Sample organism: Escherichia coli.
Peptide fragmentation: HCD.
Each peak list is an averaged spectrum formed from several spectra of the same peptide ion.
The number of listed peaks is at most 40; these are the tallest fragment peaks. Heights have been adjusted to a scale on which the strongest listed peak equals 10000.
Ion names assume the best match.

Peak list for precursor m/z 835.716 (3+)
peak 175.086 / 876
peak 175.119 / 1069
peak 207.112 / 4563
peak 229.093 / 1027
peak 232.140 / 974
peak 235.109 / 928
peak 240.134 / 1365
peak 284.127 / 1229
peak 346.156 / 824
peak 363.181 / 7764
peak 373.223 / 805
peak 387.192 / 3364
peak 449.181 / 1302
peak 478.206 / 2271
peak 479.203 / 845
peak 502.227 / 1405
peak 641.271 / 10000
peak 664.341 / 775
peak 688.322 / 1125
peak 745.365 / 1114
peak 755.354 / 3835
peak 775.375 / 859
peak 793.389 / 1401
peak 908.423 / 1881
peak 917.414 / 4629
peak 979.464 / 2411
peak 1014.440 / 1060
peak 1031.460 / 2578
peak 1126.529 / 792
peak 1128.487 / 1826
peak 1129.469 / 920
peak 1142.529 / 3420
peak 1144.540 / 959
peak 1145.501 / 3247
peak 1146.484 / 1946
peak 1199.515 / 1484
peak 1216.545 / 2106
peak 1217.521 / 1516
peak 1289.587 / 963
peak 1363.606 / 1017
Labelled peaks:
m/z 175.119: y1
m/z 232.140: y2
m/z 363.181: y3
m/z 478.206: y4
m/z 641.271: y5
m/z 917.414: y7
m/z 1031.460: y8
m/z 1145.501: y9
m/z 1216.545: y10
m/z 1363.606: y11
m/z 235.109: b2
m/z 664.341: b6
m/z 793.389: b7
m/z 979.464: b8
m/z 1142.529: b9
m/z 1289.587: b10
m/z 346.156: y3-NH3
m/z 1128.487: y9-NH3
m/z 1199.515: y10-NH3
m/z 775.375: b7-H2O
m/z 207.112: a2
m/z 229.093: int. NN
m/z 373.223: int. PFK
m/z 479.203: y4+i
Sequences that fit:
* SFGPFKEWYFANNYIYDMGR [99%]
Mods: none; Chemical formula: C120H157N27O31S; Monoisotopic mass: 2504.1260 Da; Explained intensity: 70%; Backbone bonds with an ion: 14 of 19; Species: Escherichia coli; Residues the ladder does not order: S1-F2, G3-K6, Y14-I15